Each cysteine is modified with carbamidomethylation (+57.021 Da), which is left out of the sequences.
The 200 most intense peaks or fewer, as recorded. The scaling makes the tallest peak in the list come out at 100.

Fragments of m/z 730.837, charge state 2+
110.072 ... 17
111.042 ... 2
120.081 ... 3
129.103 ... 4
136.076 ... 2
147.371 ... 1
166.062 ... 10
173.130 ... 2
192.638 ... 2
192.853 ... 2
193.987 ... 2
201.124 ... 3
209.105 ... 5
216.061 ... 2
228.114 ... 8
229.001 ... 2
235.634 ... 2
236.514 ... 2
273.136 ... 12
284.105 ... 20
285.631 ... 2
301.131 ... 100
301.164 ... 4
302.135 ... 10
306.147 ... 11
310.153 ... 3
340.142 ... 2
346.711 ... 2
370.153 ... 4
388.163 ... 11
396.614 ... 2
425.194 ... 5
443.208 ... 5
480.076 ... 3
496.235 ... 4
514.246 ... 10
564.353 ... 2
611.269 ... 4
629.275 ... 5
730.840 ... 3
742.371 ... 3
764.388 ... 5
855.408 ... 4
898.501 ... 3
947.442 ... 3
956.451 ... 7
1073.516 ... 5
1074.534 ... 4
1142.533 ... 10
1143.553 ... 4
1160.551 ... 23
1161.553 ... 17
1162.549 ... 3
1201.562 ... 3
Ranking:
- YHSMSLLDAHTW: 0.99
Bonds covered: 6 of 11
From protein: Dual specificity protein phosphatase 21 (DUSP21, Q9H596)
Protein's organism: Homo sapiens
Measured neutral mass: 1459.659 Da
Matched peaks: [(110.072, "Imm-H"), (136.076, "Imm-Y"), (173.130, "internal SL-CO"), (201.124, "internal SL"), (209.105, "internal AH"), (273.136, "a2"), (301.131, "b2"), (302.135, "b2 M+1"), (306.147, "y2"), (310.153, "internal AHT"), (370.153, "b3-H2O"), (388.163, "b3"), (425.194, "y3-H2O"), (443.208, "y3"), (496.235, "y4-H2O"), (514.246, "y4"), (611.269, "y5-H2O"), (629.275, "y5"), (730.840, "precursor^2"), (947.442, "b8"), (1073.516, "y9"), (1142.533, "y10-H2O"), (1160.551, "y10"), (1161.553, "y10 M+1"), (1162.549, "y10 M+2")]

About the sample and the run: The sample is from Homo sapiens. Ions fragmented via HCD.